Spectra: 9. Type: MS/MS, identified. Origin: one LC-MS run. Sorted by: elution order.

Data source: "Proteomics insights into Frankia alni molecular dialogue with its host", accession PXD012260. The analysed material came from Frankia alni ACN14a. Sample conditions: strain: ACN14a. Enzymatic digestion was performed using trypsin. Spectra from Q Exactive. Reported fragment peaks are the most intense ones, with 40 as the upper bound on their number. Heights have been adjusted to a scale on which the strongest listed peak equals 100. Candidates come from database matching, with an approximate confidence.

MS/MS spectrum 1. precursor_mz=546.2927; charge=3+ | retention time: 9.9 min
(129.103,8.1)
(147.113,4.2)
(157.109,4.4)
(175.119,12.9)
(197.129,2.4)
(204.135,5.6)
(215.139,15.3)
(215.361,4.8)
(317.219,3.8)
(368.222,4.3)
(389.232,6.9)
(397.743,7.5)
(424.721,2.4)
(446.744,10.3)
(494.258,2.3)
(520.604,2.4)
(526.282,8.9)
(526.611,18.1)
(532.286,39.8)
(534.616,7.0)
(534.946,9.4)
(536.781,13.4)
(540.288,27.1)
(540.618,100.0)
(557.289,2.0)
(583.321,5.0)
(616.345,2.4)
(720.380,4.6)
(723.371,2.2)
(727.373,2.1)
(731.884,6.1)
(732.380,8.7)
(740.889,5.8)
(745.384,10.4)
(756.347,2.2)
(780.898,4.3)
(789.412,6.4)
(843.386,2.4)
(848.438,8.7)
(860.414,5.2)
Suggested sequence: RGPGRPRDEELAQR (confidence 0.90)
Modified residues: none | Calculated mass: 1635.8553 Da
Fragment annotation: y1 at 175.119; y5 at 616.345; y6 at 745.384; y7 at 860.414; y9^2 at 557.289; y13^2 at 740.889; y13^3 at 494.258; b7^2 at 389.232; b8^2 at 446.744; b13^2 at 731.884; y1-H2O at 157.109; y6-H2O at 727.373; y7-NH3 at 843.386; y13-NH3^2 at 732.380; b13-NH3^2 at 723.371; parent-H2O^3 at 540.288; parent-NH3^3 at 540.618

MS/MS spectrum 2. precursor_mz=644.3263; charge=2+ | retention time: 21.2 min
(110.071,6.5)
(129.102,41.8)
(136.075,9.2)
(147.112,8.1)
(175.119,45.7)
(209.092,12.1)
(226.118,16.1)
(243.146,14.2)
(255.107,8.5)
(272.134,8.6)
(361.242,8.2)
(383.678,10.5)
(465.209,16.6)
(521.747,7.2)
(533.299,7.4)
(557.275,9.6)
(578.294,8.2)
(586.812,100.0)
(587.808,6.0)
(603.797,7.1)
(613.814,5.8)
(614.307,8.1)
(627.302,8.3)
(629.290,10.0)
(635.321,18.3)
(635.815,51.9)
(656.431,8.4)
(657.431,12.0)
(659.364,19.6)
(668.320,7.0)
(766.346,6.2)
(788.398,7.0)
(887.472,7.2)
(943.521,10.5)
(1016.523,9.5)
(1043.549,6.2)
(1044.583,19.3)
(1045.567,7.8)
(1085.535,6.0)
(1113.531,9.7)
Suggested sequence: DREVEHYLAR (confidence 0.99)
Modified residues: none | Calculated mass: 1286.6367 Da
Fragment annotation: y1 at 175.119; y5 at 659.364; y6 at 788.398; y7 at 887.472; y8 at 1016.523; y9^2 at 586.812; b2 at 272.134; b5 at 629.290; b6 at 766.346; b6^2 at 383.678; b7^2 at 465.209; b8^2 at 521.747; b9 at 1113.531; b9^2 at 557.275; y9-NH3^2 at 578.294; b2-NH3 at 255.107; a9 at 1085.535; parent-H2O^2 at 635.321; parent-NH3^2 at 635.815; immonium H at 110.071; immonium Y at 136.075

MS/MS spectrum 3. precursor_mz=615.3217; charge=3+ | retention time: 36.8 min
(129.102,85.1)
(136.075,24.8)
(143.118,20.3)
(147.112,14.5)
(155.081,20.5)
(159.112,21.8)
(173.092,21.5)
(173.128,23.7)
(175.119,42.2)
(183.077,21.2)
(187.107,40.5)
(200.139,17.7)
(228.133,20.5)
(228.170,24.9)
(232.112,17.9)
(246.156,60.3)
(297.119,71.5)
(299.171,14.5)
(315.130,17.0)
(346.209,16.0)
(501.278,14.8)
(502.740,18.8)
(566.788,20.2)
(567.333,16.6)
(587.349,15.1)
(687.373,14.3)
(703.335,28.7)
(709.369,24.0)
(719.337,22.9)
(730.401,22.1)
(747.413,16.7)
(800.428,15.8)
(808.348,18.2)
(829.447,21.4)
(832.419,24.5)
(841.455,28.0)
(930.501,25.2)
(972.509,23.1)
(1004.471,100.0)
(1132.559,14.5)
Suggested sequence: RQNGESLESIYHAAIR (confidence 0.90)
Modified residues: none | Calculated mass: 1842.9337 Da
Fragment annotation: y1 at 175.119; y5 at 567.333; y6 at 730.401; y8 at 930.501; immonium Y at 136.075
Looks chimeric with: EANLSVVKPVDTMDGAAK, 3+, precursor 615.65. Ions: y1 at 147.112; b3 at 315.130; y4 at 346.209; y8 at 808.348; y10 at 1004.471

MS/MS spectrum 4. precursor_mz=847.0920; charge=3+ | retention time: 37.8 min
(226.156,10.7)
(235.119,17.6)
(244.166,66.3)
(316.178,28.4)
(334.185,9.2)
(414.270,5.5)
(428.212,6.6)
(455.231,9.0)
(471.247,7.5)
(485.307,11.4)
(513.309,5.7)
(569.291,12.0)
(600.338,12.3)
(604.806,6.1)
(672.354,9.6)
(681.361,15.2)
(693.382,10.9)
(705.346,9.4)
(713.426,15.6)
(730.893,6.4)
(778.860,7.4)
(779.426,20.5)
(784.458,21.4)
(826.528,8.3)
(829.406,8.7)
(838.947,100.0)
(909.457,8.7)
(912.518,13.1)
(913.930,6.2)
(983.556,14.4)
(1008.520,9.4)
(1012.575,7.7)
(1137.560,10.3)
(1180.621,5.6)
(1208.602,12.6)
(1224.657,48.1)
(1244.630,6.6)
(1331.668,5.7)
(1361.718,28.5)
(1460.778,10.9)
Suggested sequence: KAWGHISEVEASGGM(ox)AQAIDAGIPK (confidence 0.99)
Modified residues: oxidation on M15 | Calculated mass: 2538.2537 Da
Fragment annotation: y2 at 244.166; y4 at 414.270; y5 at 485.307; y6 at 600.338; y7 at 713.426; y8 at 784.458; y9 at 912.518; y10 at 983.556; y13 at 1244.630; y14 at 1331.668; b6 at 693.382; b8 at 909.457; b8^2 at 455.231; b9 at 1008.520; b10 at 1137.560; b10^2 at 569.291; b11 at 1208.602; b11^2 at 604.806; b14^2 at 705.346; b15^2 at 778.860; b18^2 at 913.930; y2-H2O at 226.156; internal-QAID at 428.212
Looks chimeric with: HPVHPDADLSLPGLAR, 2+, precursor 847.95. Ions: b2 at 235.119; b3 at 334.185; b4 at 471.247; y10 at 1012.575; y12 at 1224.657; y13 at 1361.718; y14 at 1460.778

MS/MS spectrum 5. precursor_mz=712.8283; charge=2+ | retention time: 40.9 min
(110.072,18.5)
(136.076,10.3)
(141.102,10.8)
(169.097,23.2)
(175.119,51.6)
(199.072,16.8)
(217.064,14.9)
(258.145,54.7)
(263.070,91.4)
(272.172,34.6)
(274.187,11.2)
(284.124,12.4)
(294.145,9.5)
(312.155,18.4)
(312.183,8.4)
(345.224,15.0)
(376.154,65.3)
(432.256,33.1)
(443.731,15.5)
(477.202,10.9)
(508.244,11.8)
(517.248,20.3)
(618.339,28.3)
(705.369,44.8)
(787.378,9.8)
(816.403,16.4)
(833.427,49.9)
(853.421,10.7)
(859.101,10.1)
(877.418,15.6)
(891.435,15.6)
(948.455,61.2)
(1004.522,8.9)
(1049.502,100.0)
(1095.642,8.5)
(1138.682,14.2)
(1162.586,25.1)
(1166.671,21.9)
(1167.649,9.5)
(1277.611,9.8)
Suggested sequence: M(ox)DLTDQSWSAVR (confidence 0.99)
Modified residues: oxidation on M1 | Calculated mass: 1423.6402 Da
Fragment annotation: y1 at 175.119; y2 at 274.187; y3 at 345.224; y4 at 432.256; y5 at 618.339; y6 at 705.369; y7 at 833.427; y8 at 948.455; y9 at 1049.502; y10 at 1162.586; y11 at 1277.611; b2 at 263.070; b3 at 376.154; b4 at 477.202; y7-NH3 at 816.403; b2-CH4SO at 199.072; b3-CH4SO at 312.155; internal-SAV at 258.145

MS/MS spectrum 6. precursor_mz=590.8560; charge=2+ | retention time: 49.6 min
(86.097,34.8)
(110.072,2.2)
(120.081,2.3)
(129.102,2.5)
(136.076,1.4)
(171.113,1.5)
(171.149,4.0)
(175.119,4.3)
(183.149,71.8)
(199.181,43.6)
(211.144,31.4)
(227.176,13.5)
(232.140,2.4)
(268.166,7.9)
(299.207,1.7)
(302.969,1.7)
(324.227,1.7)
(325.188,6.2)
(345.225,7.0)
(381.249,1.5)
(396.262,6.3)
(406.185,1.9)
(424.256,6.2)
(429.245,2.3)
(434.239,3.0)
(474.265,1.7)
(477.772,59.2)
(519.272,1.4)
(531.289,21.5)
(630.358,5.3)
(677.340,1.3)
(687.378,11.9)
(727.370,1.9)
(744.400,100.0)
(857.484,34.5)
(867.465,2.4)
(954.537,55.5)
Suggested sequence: IIPLGGVGEIGR (confidence 0.99)
Modified residues: none | Calculated mass: 1179.6976 Da
Fragment annotation: y1 at 175.119; y2 at 232.140; y3 at 345.225; y4 at 474.265; y5 at 531.289; y6 at 630.358; y7 at 687.378; y8 at 744.400; y9 at 857.484; y9^2 at 429.245; y10 at 954.537; y10^2 at 477.772; b2 at 227.176; b3 at 324.227; y8-NH3 at 727.370; a2 at 199.181; internal-LG at 171.113; internal-IP-CO at 183.149; internal-IP at 211.144; internal-PLG at 268.166; internal-PLGG at 325.188; internal-IPLG at 381.249; internal-PLGGV at 424.256; immonium L/I at 86.097

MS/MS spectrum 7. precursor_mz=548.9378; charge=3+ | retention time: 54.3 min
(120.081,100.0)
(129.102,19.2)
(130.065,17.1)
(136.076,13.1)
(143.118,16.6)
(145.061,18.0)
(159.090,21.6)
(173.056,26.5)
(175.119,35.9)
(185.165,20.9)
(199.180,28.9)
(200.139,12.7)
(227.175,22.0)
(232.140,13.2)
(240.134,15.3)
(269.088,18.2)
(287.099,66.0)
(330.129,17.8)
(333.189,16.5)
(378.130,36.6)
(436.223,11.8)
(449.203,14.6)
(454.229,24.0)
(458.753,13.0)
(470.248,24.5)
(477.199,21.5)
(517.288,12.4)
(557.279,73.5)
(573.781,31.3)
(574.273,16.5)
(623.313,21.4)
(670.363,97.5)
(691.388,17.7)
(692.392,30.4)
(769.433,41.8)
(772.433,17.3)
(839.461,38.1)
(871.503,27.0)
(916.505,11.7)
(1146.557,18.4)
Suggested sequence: DGNLVDDFVLSHTGR (confidence 0.99)
Modified residues: none | Calculated mass: 1643.7903 Da
Fragment annotation: y1 at 175.119; y2 at 232.140; y3 at 333.189; y4 at 470.248; y5 at 557.279; y6 at 670.363; y7 at 769.433; y8 at 916.505; y8^2 at 458.753; y10 at 1146.557; y10^2 at 573.781; y11^2 at 623.313; b2 at 173.056; b3 at 287.099; b3-H2O at 269.088; a2 at 145.061; internal-VDD at 330.129; internal-DDF at 378.130; internal-VDDF at 477.199; immonium F at 120.081

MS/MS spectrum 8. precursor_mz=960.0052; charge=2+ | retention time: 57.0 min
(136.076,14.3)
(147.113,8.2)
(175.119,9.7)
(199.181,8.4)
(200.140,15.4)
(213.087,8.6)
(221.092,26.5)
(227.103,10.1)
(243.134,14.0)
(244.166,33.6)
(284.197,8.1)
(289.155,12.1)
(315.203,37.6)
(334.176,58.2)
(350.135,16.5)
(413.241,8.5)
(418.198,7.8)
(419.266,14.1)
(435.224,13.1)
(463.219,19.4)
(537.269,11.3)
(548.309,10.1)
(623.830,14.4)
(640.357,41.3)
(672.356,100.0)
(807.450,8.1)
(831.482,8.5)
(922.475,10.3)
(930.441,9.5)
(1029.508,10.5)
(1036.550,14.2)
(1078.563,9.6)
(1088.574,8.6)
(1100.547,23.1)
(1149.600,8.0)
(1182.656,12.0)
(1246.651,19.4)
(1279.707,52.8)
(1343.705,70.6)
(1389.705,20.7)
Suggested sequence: YGLIEPPAGVDVFM(ox)VAPK (confidence 0.98)
Modified residues: oxidation on M14 | Calculated mass: 1917.9910 Da
Fragment annotation: y1 at 147.113; y2 at 244.166; y3 at 315.203; y7 at 807.450; y8 at 922.475; y10 at 1078.563; y11 at 1149.600; y12 at 1246.651; y12^2 at 623.830; y13 at 1343.705; y13^2 at 672.356; b2 at 221.092; b3 at 334.176; y12-CH4SO at 1182.656; y13-CH4SO at 1279.707; y13-CH4SO^2 at 640.357; internal-EP at 227.103; internal-IE at 243.134; internal-GLI at 284.197; internal-GLIE at 413.241; internal-PPAGVD at 537.269; immonium Y at 136.076

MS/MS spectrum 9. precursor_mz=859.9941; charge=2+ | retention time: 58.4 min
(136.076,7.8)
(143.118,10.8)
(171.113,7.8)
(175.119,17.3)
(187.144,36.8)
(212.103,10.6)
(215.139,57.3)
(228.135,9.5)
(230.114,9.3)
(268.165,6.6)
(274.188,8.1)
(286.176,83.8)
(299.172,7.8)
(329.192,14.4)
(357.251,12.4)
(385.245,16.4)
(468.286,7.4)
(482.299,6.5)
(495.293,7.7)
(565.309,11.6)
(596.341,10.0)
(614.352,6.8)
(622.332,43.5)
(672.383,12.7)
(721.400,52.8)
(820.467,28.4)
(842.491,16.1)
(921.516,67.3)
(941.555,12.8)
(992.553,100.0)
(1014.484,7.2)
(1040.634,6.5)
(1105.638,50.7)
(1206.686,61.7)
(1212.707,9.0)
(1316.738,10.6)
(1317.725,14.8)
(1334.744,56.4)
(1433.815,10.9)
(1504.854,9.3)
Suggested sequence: TLAVQTLATVVGGSFVR (confidence 0.99)
Modified residues: none | Calculated mass: 1717.9727 Da
Fragment annotation: y1 at 175.119; y2 at 274.188; y5 at 565.309; y6 at 622.332; y7 at 721.400; y8 at 820.467; y9 at 921.516; y10 at 992.553; y11 at 1105.638; y12 at 1206.686; y13 at 1334.744; y14 at 1433.815; y15 at 1504.854; b2 at 215.139; b3 at 286.176; b4 at 385.245; b6 at 614.352; y13-H2O at 1316.738; y13-NH3 at 1317.725; b3-H2O at 268.165; b5-H2O at 495.293; b6-H2O at 596.341; a2 at 187.144; a4 at 357.251; internal-AV-CO at 143.118; internal-AV at 171.113; internal-QT-H2O at 212.103; internal-VQ at 228.135; internal-QT at 230.114; internal-AVQ at 299.172